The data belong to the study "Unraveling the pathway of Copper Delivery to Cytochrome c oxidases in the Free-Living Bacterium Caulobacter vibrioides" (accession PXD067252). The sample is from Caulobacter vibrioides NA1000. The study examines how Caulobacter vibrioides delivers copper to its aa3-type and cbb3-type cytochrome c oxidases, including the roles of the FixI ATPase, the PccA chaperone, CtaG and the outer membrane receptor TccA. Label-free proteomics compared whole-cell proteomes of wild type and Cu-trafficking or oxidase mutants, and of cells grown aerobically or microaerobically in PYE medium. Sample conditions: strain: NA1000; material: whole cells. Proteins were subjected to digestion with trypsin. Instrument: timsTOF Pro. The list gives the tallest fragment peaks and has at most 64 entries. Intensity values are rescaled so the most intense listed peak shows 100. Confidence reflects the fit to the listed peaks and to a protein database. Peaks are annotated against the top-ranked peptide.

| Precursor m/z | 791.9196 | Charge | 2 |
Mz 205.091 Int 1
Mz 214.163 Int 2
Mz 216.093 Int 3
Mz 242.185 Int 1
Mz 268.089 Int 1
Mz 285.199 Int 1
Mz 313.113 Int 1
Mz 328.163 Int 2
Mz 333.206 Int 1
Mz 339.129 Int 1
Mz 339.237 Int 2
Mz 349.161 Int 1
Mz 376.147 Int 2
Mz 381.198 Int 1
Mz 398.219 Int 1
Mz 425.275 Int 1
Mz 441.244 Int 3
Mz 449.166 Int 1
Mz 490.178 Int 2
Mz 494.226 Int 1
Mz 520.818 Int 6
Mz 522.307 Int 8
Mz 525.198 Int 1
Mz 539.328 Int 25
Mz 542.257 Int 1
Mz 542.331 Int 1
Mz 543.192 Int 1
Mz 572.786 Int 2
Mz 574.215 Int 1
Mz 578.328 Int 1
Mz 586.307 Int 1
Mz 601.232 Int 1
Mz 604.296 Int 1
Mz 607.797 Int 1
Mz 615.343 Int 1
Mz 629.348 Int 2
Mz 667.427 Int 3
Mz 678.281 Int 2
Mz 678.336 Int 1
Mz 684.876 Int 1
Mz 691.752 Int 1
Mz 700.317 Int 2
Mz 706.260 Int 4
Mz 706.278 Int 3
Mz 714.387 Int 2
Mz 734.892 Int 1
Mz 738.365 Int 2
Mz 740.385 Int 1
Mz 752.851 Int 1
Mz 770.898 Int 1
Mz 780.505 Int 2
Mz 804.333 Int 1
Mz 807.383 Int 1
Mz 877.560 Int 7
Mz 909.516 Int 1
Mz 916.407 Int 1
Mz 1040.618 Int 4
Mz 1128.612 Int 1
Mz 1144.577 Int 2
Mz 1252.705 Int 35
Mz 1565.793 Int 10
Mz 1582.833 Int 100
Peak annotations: y(5) (539.328), y(6) +K (667.427), y(7) +L (780.505), y(8) +P (877.560), y(9) +Y (1040.618), y(9)++ (520.818), y(10)++ +D (578.328), y(11) +P (1252.705), y(13)++ +TD (734.892), b(6) (706.260), b(8) +PL (916.407), y(5)-NH3 (522.307), b(3)-H2O (313.113), b(5)-H2O (525.198), internal PLK (339.237), internal PDY (376.147)
Suggested sequence: NTDPDYPLKPPIGR (confidence 0.90)
Mods: none
Molecular formula: C71H111N19O22
Intensity explained: 37%
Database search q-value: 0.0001
Source protein: Glutamine synthetase (glnA2, A0A0H3CCS6)